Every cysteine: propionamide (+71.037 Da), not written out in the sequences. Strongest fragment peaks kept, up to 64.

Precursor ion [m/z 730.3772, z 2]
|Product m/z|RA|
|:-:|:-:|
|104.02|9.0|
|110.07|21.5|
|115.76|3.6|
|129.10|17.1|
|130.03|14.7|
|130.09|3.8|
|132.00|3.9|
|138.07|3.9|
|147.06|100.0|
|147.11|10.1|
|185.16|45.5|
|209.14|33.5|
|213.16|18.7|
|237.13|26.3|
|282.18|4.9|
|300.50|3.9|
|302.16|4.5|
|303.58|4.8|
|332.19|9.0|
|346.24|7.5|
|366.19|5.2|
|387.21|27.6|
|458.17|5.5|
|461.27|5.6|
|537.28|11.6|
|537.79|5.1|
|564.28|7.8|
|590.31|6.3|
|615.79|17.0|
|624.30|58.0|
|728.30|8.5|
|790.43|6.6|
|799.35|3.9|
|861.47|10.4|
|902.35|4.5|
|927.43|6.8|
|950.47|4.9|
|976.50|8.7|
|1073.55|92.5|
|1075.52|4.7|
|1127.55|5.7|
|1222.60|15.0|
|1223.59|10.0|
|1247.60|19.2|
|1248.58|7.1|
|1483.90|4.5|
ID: VICPDASLEDAKK (almost certain)
Modifications: only the fixed ones
Monoisotopic mass: 1458.7388 Da
Matched intensity: 52%
Cleavages seen: 9 of 12
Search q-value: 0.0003
Species: Bos taurus
Cleavage: one end was not made by the enzyme
Peak labels: y1-H2O (129.10) | y1-NH3 (130.09) | y1 (147.11) | a2 (185.16) | b2 (213.16) | y3 (346.24) | b3 (387.21) | int CPDA (458.17) | y4 (461.27) | y10²⁺ (537.28) | y5 (590.31) | y11-NH3²⁺ (615.79) | y11²⁺ (624.30) | y7 (790.43) | y8 (861.47) | y9 (976.50) | y10 (1073.55) | y11 (1247.60)

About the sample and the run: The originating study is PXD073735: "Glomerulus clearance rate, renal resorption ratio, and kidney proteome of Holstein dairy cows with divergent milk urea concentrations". The specimen is from Bos taurus. Conditions of this sample: strain: German Holstein; material: kidney cortex and medulla; medium: total mixed ration, 15% crude protein. Protease used: trypsin. Analysis was carried out on Q Exactive HF.